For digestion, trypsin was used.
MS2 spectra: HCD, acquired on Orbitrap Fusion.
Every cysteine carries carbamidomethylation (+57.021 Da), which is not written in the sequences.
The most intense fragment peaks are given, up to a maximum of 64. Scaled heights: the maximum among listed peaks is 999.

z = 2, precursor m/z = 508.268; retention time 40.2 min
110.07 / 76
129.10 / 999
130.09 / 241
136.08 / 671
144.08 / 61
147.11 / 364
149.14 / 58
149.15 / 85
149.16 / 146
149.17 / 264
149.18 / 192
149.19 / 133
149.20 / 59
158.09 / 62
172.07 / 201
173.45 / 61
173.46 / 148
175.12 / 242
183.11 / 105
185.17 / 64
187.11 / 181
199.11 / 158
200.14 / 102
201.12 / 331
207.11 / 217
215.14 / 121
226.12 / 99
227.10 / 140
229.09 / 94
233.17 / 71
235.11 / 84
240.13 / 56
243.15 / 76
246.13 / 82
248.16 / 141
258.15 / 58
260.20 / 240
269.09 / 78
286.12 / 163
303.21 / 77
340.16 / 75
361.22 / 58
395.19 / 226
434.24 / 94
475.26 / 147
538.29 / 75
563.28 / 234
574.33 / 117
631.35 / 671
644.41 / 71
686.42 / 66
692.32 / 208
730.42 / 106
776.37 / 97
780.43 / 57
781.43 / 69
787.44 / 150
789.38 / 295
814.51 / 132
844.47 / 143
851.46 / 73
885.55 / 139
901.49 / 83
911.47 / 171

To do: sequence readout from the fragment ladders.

Precursor at m/z 508.268 and 2+, hence neutral mass 1014.521 Da.

y series, C-terminal residue first, counted from water plus a proton (19.018):
y1 175.12: +156.10 = R
y3 361.22: +186.10 = a mass that would fit S + V
y4 475.26: +114.04 = N
y5 574.33: +99.07 = V
y6 631.35: +57.02 = G
y7 730.42: +99.07 = V
y8 787.44: +57.02 = G
y9 844.47: +57.03 = G
y10 901.49: +57.02 = G
From the end of the y ladder to the whole peptide (MH+): 114.04 = N

Beginning at a proton (1.007), read the b ions from the N-terminus:
b2 172.07: +171.06 = a mass that would fit G + N
b3 229.09: +57.02 = G
b4 286.12: +57.03 = G

Putting the steps together: NGGGVGVN[186.10]R. This is not a full sequence.

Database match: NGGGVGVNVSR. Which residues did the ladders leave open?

VS accounts for the 186.10 gap (calc. 186.100).
Whole peptide: calculated 1014.521 Da, measured 1014.521.

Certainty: 99%
Ions assigned:
* 175.12 = y_1 +R
* 361.22 = y_3 +VS
* 475.26 = y_4 +N
* 574.33 = y_5 +V
* 631.35 = y_6 +G
* 730.42 = y_7 +V
* 787.44 = y_8 +G
* 844.47 = y_9 +G
* 901.49 = y_10 +G
* 172.07 = b_2 +NG
* 229.09 = b_3 +G
* 286.12 = b_4 +G
* 158.09 = y_1-NH3
* 269.09 = b_4-NH3
* 144.08 = a_2
Probable co-eluting peptide: DIPEESATR, 2+, precursor 509.25. Ions: y_4 434.24, y_5 563.28, y_6 692.32, y_7 789.38